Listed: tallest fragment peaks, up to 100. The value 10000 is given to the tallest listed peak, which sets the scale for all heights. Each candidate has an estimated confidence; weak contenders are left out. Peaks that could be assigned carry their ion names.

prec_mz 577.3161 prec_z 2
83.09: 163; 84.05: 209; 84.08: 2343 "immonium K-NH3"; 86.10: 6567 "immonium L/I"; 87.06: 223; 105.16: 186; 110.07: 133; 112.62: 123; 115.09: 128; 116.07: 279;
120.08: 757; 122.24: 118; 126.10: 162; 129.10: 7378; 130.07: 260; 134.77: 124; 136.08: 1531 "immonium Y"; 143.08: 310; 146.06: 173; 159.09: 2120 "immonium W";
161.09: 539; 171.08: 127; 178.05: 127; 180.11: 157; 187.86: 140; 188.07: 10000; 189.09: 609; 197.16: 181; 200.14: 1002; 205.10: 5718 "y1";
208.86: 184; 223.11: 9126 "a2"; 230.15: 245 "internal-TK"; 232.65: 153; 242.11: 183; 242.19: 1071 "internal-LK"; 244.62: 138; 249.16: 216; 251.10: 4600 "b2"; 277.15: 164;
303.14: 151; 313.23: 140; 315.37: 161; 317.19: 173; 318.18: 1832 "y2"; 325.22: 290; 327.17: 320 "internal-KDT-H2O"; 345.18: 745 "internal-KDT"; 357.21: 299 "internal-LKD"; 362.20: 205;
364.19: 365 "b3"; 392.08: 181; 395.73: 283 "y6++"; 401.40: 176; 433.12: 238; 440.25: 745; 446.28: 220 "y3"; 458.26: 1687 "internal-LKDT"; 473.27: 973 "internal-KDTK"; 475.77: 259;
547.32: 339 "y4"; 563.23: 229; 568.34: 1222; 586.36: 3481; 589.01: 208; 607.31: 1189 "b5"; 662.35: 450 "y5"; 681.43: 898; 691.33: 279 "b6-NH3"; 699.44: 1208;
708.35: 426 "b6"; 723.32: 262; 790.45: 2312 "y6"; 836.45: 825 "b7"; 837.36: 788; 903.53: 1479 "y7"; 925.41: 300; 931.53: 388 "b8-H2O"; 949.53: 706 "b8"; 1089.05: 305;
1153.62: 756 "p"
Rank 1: SYLKDTKLW 99%
Modified residues: none | Chemical formula: C55H84N12O15 | Theoretical neutral mass: 1152.6179 Da | Protein match: Serine/threonine-protein kinase 24 (STK24, Q9Y6E0) | Protein's organism: Homo sapiens | Measured neutral mass: 1152.618 Da | Residues the ladder does not order: S1-Y2

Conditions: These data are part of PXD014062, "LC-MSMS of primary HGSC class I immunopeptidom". Source organism: Homo sapiens. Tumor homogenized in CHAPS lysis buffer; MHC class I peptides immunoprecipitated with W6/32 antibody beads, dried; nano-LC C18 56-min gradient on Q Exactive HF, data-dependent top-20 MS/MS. Experimental condition: material: ovarian tumor tissue; clinical group: high-grade serous ovarian carcinoma; extract: MHC class I immunoprecipitated peptides (W6/32). Take into account that no protease digestion was applied to these peptides. MS instrument: Q Exactive HF.